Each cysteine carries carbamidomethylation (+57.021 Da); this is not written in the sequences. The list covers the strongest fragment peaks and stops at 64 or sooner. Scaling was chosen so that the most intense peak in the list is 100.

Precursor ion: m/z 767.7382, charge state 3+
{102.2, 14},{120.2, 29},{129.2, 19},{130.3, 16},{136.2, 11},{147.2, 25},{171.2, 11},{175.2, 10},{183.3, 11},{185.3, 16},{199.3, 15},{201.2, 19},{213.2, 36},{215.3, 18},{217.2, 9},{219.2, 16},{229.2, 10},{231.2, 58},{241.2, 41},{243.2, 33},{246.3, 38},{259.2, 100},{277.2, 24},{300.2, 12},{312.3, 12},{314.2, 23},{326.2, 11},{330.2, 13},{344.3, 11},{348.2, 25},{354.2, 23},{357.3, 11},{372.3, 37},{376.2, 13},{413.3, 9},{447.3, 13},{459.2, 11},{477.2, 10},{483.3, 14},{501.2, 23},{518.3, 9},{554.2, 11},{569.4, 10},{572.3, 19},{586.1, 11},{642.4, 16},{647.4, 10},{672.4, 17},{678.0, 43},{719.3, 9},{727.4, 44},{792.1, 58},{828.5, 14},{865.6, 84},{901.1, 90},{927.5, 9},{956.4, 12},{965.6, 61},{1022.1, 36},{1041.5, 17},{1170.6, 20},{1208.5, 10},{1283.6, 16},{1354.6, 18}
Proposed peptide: [Acetyl]-SELEAFEVALENVRPTVEVK
Estimated confidence: more likely than not
Precursor neutral mass: 2300.193 Da
Peaks accounted for: 259.2 b2; 901.1 y16 2+; 865.6 y15 2+; 965.6 y17 2+; 792.1 y14 2+; 231.2 a2; 727.4 y13 2+; 678.0 y12 2+; 241.2 b2-H2O; 246.3 y2; 372.3 b3; 1022.1 y18 2+; 120.2 imm(F); 147.2 y1; 354.2 b3-H2O; 501.2 b4; 1170.6 y10; 129.2 y1-H2O; 572.3 b5; 672.4 y6; 1041.5 y9; 642.4 y11 2+; 102.2 a1; 828.5 y7; 483.3 b4-H2O; 554.2 b5-H2O; 586.1 y10 2+; 357.3 y3-H2O; 344.3 a3; 229.2 y2-NH3; 719.3 b6; 927.5 y8

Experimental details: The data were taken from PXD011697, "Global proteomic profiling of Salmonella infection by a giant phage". Material from Salmonella phage SPN3US was analysed. The sample: material: cells; medium: M9CA medium with glucose. The protease here was trypsin. The peptides were measured on Orbitrap Fusion Lumos. Fragments were measured at unit resolution, so match them within 0.5 m/z.